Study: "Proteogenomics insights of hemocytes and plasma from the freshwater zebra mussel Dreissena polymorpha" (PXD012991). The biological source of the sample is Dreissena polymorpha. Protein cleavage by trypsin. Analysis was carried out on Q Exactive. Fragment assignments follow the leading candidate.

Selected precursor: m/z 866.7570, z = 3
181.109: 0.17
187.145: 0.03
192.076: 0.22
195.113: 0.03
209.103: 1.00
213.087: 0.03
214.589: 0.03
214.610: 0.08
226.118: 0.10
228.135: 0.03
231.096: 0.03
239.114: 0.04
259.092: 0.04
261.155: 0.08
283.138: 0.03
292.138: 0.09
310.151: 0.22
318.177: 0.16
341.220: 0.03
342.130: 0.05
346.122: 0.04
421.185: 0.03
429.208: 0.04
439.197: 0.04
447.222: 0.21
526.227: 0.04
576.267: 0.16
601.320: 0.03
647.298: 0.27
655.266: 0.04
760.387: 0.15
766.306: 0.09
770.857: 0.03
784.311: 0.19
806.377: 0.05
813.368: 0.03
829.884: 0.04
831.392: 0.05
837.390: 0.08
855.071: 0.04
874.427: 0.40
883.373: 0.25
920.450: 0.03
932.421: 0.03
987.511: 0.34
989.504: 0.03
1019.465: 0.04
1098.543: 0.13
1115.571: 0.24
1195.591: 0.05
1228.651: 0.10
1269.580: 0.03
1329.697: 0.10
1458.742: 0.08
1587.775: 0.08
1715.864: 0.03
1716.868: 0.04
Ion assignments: 261.155 -> y2; 318.177 -> y3; 447.222 -> y4; 576.267 -> y5; 647.298 -> y6; 760.387 -> y7; 874.427 -> y8; 987.511 -> y9; 1115.571 -> y10; 1228.651 -> y11; 1329.697 -> y12; 1458.742 -> y13; 1587.775 -> y14; 1715.864 -> y15; 1195.591 -> y21(2+); 209.103 -> b2; 310.151 -> b3; 439.197 -> b4; 526.227 -> b5; 655.266 -> b6; 784.311 -> b7; 883.373 -> b8; 1269.580 -> b11; 806.377 -> b14(2+); 429.208 -> y4-H2O; 1098.543 -> y10-NH3; 292.138 -> b3-H2O; 421.185 -> b4-H2O; 766.306 -> b7-H2O; 181.109 -> a2; 213.087 -> int TE-H2O; 228.135 -> int IN; 231.096 -> int TE; 239.114 -> int HT; 259.092 -> int EE; 341.220 -> int INL; 346.122 -> int ESE; 1716.868 -> y15 13C
Sequences that fit:
1) AHTESEEVKEETLQINLAEEGNK [99%]
Modifications: none
Formula: C108H176N30O44
Cleavages seen: 20 of 22
Taxon: Dreissena polymorpha
Residues the ladder does not order: A1-H2, N22-K23